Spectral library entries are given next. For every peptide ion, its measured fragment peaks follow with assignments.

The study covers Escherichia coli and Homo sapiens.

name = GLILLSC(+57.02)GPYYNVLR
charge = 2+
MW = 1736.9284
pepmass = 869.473
m/z (Th),Int.,annotation
120.0804,119,
129.1018,35,
136.0753,71,Imm-Y
143.1176,72,a2
171.1124,101,b2
175.1186,118,y1
199.1799,119,LI-CO internal
213.0865,41,
227.1016,24,
227.1749,133,LI internal
231.0970,54,
231.1114,26,
239.1749,98,
248.0693,26,SC(+57.02) internal
249.1230,44,
258.1445,31,
259.1073,66,
277.1181,55,
284.1964,791,b3
288.2032,57,y2
295.2376,29,
326.2060,24,
339.2027,34,
342.1439,25,
343.1462,37,
344.1150,37,
352.2588,69,
353.2181,35,
360.1552,71,
362.1261,141,
364.1238,34,
369.2853,125,a4
371.2283,55,
378.1649,29,
387.2705,32,y3
397.2803,247,b4
400.1636,38,
455.1479,40,
456.1504,53,
462.7478,25,y7^2
465.3429,25,
466.3009,24,
471.1863,28,
472.1905,30,
482.3689,45,a5
484.3126,37,
501.3136,72,y4
510.3636,40,b5
513.2482,38,
578.2965,75,
664.3764,47,y5
890.4959,38,
891.5032,38,
915.3925,43,
924.4916,251,y7
981.5131,437,y8
1124.5210,32,y9-NH3
1141.5432,405,y9
1211.5573,35,y10-NH3
1226.5609,39,
1228.5747,999,y10
1323.6530,29,y11-H2O
1341.6583,454,y11
1454.7411,175,y12
Chance of being right: 99%

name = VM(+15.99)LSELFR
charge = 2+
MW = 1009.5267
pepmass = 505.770
m/z (Th),Int.,annotation
84.0441,27,Imm-E-H2O
84.0804,280,
86.0960,767,Imm-L/I
102.0545,49,Imm-E
110.0707,36,
112.0866,35,Imm-R-NH3
115.0861,50,
118.0859,28,
120.0803,47,Imm-F
129.1015,113,
132.1015,42,
155.1170,74,
158.0919,35,y1-NH3
166.0855,999,
167.0811,54,
173.0914,31,
175.1182,143,y1
183.1120,106,b2-CH4SO
197.1280,41,
199.1795,34,
201.0862,34,
217.1330,119,
226.1541,272,
230.0835,87,
233.1309,125,
245.1275,150,
247.1099,207,b2
261.1254,37,
261.1588,32,
272.1702,30,
305.1596,52,y2-NH3
312.1552,45,
322.1866,91,y2
327.2032,28,
330.2165,32,
352.7249,30,
358.2126,48,
375.7282,89,
384.1501,36,
391.7667,109,
402.1610,34,
424.2346,66,
425.3222,69,
435.2695,89,y3
453.3180,48,
473.7701,113,prec-CH4SO^2
555.2393,39,
559.8415,30,
564.3127,85,y4
565.2240,71,
582.3612,34,
583.2329,42,
583.3574,54,
651.3436,462,y5
653.3964,115,
746.4161,48,y6-H2O
749.3042,47,
764.4272,928,y6
774.4133,41,
785.4455,38,
847.4639,132,y7-CH4SO
869.5204,44,
897.5159,290,
911.4615,92,y7
Chance of being right: 99%

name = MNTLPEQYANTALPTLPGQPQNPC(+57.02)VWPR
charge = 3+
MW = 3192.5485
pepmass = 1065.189
m/z (Th),Int.,annotation
155.0808,54,PG internal
172.1075,41,
173.5683,415,
175.1184,51,y1
181.0965,283,PT-H2O internal
199.1068,100,PT internal
226.1180,70,QP internal
227.1018,43,PE internal
246.0899,118,b2
255.1444,76,y2-NH3
272.1708,173,y2
283.1393,345,PGQ internal
294.1804,168,TLP-H2O internal
312.1910,62,TLP internal
329.1270,190,b3-H2O
340.1608,123,PQN internal
347.1374,265,b3
355.1604,162,PEQ internal
414.2162,43,
432.2264,49,a4
442.2106,98,b4-H2O
458.2497,214,y3
460.2209,78,b4
518.2230,70,PEQY internal
557.3190,37,y4
577.2800,124,y9^2
589.2596,93,PEQYA internal
594.3232,56,PTLPGQ internal
622.2938,52,PGQPQN internal
623.2856,46,
632.2982,49,
703.3029,70,PEQYAN internal
709.8336,64,y12-NH3^2
718.3463,245,y12^2
774.8889,49,y13^2
786.3400,59,
804.3489,79,
814.3997,375,
857.3748,69,
858.3619,84,
873.9372,40,y15^2
874.4383,75,y15^2 M+1
875.3866,61,
928.4423,134,y7
970.4584,42,
971.4484,98,
988.4709,112,
1056.5034,41,y8
1153.5529,902,y9
1168.5573,38,
1169.5548,41,
1264.5868,50,y10-NH3
1281.6150,39,y10
1316.5947,52,b12-H2O
1317.5856,74,b12-NH3
1334.6007,51,b12
1338.6342,91,y11
1418.6611,43,y12-NH3
1430.6635,97,b13-NH3
1435.6840,999,y12
1447.6819,39,b13
1448.6854,42,b13 M+1
1746.8657,131,y15
1747.8702,186,y15 M+1
Chance of being right: 99%

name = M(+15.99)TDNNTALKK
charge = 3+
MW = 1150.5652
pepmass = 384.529
m/z (Th),Int.,annotation
84.0440,195,
84.0804,317,Imm-K-NH3
86.0960,100,Imm-L/I
87.0549,151,Imm-N
88.0389,88,Imm-D
102.0546,48,
110.0708,94,
112.0755,36,
129.0652,31,
129.1016,999,y1-H2O
130.0856,166,y1-NH3
138.0550,34,
145.0966,56,
147.1121,243,y1
153.0652,29,
157.0964,33,
157.1329,53,
171.0758,95,
173.0916,48,
181.0603,30,
185.0552,38,
189.0858,29,
198.0866,41,
199.0706,160,
212.0659,54,
213.9543,49,
216.0972,58,
221.0946,38,a2
225.0421,32,
227.0656,68,
229.0924,30,
230.0762,61,
239.0940,43,
242.1855,129,
249.0892,83,b2
257.1961,78,y2-H2O
258.1803,46,y2-NH3
268.0924,37,
271.0151,35,
271.6857,28,y5-H2O^2
275.2068,314,y2
287.1346,31,NTA internal
296.0862,31,
298.0937,32,
301.1866,32,
313.1129,83,
341.1083,37,
388.2904,193,y3
410.1297,43,
414.1609,37,b4-CH4SO
443.7345,51,y8-NH3^2
452.7491,32,
459.3276,276,y4
460.1486,34,b4-H2O
478.1580,61,b4
493.1664,29,
528.2046,39,b5-CH4SO
538.1878,32,
560.3748,102,y5
575.1749,33,b5-NH3
592.2010,48,b5
657.3928,40,y6-NH3
674.4173,35,y6
771.4365,35,y7-NH3
Chance of being right: 99%

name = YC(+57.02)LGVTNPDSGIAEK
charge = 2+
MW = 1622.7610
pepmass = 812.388
m/z (Th),Int.,annotation
129.1014,175,y1-H2O
133.0423,51,Imm-C(cam)
136.0750,652,Imm-Y
147.1119,165,y1
169.1328,54,
173.5713,150,
181.0962,727,
183.1117,53,VT-H2O internal
201.1225,65,VT internal
207.1117,89,
233.0913,119,
240.1332,58,
246.1261,137,C(+57.02)L-CO internal
258.1435,96,y2-H2O
268.1287,69,
270.1806,48,LGV internal
274.1209,141,C(+57.02)L internal
276.1544,78,y2
296.1050,150,a2
298.1391,99,
307.0737,207,
316.1491,123,
324.1001,900,b2
329.1803,50,y3-H2O
331.1424,281,C(+57.02)LG internal
343.2328,409,
346.1749,211,
347.1913,241,y3
378.1455,57,
380.1442,76,
402.2158,80,
430.2106,119,C(+57.02)LGV internal
437.1835,95,b3
442.2285,125,
442.3011,70,
449.1826,58,
451.2178,77,
460.2746,68,y4
470.2237,104,PDSGI internal
471.2916,81,
494.2054,111,b4
517.2960,167,y5
541.2625,75,PDSGIA internal
565.2783,118,a5
593.2756,58,b5
604.3286,411,y6
670.3003,79,
719.3538,50,y7
756.4218,84,
780.3782,61,
798.4019,87,y8-H2O
816.4080,999,y8
839.4564,61,
867.3918,53,
903.4534,132,
913.4187,62,y9-NH3
930.4509,346,y9
1013.4937,63,y10-H2O
1031.4995,966,y10
1056.4816,130,
1130.5658,125,y11
1144.5914,58,
1187.5873,647,y12
1300.6721,445,y13
Chance of being right: 99%